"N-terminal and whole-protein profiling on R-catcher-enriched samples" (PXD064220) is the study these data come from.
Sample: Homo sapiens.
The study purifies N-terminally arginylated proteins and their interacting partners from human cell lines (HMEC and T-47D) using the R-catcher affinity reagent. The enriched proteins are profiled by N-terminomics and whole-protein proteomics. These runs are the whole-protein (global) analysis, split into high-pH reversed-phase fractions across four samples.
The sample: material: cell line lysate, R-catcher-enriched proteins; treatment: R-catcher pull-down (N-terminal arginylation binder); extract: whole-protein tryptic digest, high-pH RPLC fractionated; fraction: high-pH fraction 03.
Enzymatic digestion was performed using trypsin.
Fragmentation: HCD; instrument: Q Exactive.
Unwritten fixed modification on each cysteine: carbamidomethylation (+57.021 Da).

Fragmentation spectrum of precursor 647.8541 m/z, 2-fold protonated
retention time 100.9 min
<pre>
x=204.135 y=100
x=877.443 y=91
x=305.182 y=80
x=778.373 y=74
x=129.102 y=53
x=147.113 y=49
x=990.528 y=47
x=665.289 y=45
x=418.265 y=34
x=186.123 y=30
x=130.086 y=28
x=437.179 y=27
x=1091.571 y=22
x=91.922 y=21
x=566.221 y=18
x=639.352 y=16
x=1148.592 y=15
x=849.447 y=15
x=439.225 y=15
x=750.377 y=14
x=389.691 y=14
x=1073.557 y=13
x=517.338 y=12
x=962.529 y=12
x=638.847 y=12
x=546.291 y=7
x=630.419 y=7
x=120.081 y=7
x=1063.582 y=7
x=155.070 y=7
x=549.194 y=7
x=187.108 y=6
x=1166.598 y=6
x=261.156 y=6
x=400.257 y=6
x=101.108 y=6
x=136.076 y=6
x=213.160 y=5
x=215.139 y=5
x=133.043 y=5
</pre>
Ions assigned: 101.108 = immonium K | 129.102 = y1-H2O | 130.086 = y1-NH3 | 147.113 = y1 | 186.123 = y2-H2O | 187.108 = y2-NH3 | 204.135 = y2 | 215.139 = int. LT | 305.182 = y3 | 389.691 = b8++ | 400.257 = y4-H2O | 418.265 = y4 | 439.225 = b9++ | 517.338 = y5 | 546.291 = b11++ | 638.847 = p-H2O++ | 639.352 = p-NH3++ | 750.377 = a8 | 778.373 = b8 | 849.447 = a9 | 877.443 = b9 | 962.529 = a10 | 990.528 = b10 | 1063.582 = a11 | 1073.557 = b11-H2O | 1091.571 = b11 | 1148.592 = b12
Match: HIENGGVAVLTGK
Probability correct: 45%
Other possibilities: none of these (55%)
Measured neutral mass: 1293.694 Da